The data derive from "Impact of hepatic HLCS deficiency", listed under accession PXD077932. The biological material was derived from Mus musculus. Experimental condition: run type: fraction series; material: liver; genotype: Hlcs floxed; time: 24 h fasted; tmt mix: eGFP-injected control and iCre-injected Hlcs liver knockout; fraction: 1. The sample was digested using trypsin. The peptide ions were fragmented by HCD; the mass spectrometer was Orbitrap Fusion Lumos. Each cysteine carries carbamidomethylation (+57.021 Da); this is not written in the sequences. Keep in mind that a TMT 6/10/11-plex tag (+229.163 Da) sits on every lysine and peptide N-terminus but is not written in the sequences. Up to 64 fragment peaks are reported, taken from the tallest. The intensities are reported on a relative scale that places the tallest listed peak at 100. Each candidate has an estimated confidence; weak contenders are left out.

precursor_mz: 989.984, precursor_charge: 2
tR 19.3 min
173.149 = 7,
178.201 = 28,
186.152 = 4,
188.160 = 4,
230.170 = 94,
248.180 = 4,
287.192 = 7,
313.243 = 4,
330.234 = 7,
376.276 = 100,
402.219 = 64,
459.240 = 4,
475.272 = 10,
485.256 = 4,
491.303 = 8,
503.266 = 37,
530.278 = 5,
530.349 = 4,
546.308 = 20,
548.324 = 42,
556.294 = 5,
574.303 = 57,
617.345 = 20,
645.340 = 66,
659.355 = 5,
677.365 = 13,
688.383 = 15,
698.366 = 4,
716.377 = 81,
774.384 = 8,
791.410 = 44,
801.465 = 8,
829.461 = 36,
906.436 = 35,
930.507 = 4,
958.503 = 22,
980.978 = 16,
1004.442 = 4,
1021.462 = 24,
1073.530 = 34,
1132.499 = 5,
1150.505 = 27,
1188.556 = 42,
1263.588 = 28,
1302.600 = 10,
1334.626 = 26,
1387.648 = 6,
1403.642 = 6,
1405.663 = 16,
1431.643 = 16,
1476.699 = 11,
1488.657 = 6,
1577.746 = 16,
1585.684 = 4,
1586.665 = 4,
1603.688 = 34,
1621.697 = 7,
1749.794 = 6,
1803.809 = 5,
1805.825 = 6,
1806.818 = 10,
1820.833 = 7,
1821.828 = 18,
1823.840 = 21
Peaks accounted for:
y_1 +K	376.276
y_2 +D	491.303
y_3 +G	548.324
y_4 +E	677.365
y_5 +N	791.410
y_6 +D	906.436
y_7 +D	1021.462
y_8 +E	1150.505
y_9 +L	1263.588
y_10 +A	1334.626
y_11 +A	1405.663
y_12 +A	1476.699
y_13 +T	1577.746
b_1 +G	287.192
b_2 +D	402.219
b_3 +T	503.266
b_4 +A	574.303
b_5 +A	645.340
b_6 +A	716.377
b_7 +L	829.461
b_8 +E	958.503
b_9 +D	1073.530
b_10 +D	1188.556
b_11 +N	1302.600
b_12 +E	1431.643
b_13 +G	1488.657
b_14 +D	1603.688
y_4-H2O	659.355
y_5-NH3	774.384
y_7-NH3	1004.442
y_8-H2O	1132.499
y_11-H2O	1387.648
b_3-H2O	485.256
b_4-H2O	556.294
b_6-H2O	698.366
b_14-H2O	1585.684
b_14-NH3	1586.665
a_3	475.272
a_4	546.308
a_5	617.345
a_6	688.383
a_7	801.465
a_8	930.507
a_12	1403.642
p-H2O++	980.978
whole tag	230.170
Best candidate: GDTAAALEDDNEGDK (0.99)
Modifications: only the fixed ones
Theoretical neutral mass: 1977.9533 Da
Bonds covered: 14 of 14
Protein match: Eukaryotic translation initiation factor 5B (Eif5b, Q05D44)
Protein positions: 298-312